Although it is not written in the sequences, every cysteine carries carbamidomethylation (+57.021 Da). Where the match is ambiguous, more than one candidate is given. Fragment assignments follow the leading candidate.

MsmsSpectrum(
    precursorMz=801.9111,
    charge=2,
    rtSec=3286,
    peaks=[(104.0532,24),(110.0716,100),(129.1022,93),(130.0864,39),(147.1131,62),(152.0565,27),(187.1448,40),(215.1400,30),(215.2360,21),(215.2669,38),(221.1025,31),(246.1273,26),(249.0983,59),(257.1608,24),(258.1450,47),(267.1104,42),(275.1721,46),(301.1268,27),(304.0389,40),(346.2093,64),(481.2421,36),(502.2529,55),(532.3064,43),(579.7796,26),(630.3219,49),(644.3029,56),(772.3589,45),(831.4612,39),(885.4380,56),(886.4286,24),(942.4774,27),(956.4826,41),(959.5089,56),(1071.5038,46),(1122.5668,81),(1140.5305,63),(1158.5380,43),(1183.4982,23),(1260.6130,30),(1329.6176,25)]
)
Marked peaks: 110.0716 = imm(H), 129.1022 = y1-H2O, 130.0864 = y1-NH3, 147.1131 = y1, 187.1448 = a2, 215.1400 = b2, 249.0983 = internal-EH-H2O, 257.1608 = y2-H2O, 258.1450 = y2-NH3, 267.1104 = internal-EH, 275.1721 = y2, 301.1268 = internal-HY, 346.2093 = y3, 481.2421 = b4, 532.3064 = y5, 579.7796 = b10²⁺, 630.3219 = y11²⁺, 644.3029 = b5, 772.3589 = b6, 831.4612 = y8, 885.4380 = b7, 942.4774 = y9-NH3, 956.4826 = b8, 959.5089 = y9, 1071.5038 = b9, 1122.5668 = y10, 1140.5305 = b10-H2O, 1158.5380 = b10
Rank 1: TLEHYQIAN[+0.9840]SVAQK (98%)
Elemental formula: C70H111N19O24 | Monoisotopic mass: 1601.8049 Da | Matched intensity: 79% | Bond coverage: 12 of 13 | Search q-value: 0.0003 | From protein: Protein translocase subunit SecA (secA, A0AAI8MM41) | Position in protein: 234-247 | Organism: Helicobacter cinaedi | Measured neutral mass: 1601.808 Da | Order not fixed by the main ion series: T1-L2

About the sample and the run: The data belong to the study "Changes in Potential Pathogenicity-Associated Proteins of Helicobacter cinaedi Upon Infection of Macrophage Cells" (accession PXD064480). The origin of the sample is Helicobacter cinaedi CCUG 18818 = ATCC BAA-847. Sample details: strain: ATCC BAA-847. Proteins were digested with trypsin. The data come from Q Exactive HF.